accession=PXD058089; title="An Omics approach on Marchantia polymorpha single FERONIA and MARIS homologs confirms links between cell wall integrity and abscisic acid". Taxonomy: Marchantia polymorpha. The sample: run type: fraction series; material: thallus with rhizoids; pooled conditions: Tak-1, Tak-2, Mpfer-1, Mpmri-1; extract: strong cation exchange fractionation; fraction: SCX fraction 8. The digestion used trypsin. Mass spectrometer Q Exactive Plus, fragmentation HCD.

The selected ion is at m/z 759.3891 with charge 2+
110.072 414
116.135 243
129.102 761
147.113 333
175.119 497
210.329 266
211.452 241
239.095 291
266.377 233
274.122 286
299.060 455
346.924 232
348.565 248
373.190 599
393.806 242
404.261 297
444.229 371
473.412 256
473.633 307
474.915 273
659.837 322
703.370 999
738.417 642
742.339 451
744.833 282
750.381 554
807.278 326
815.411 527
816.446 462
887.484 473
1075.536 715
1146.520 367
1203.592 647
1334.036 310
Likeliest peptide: KADGAGMALPSDTKR (99%)
Elemental formula: C62H108N20O22S
Precursor mass error: -2.1 ppm
Intensity explained: 44%
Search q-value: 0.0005
Organism: Marchantia polymorpha
Observed mass: 1516.764 Da
Explained peaks: 175.12 (y1), 373.19 (GMAL internal), 404.26 (y3), 659.84 (y13++), 703.37 (y6), 750.38 (p-H2O++), 815.41 (b9), 816.45 (y7), 887.48 (y8), 1075.54 (y10), 1203.59 (y12)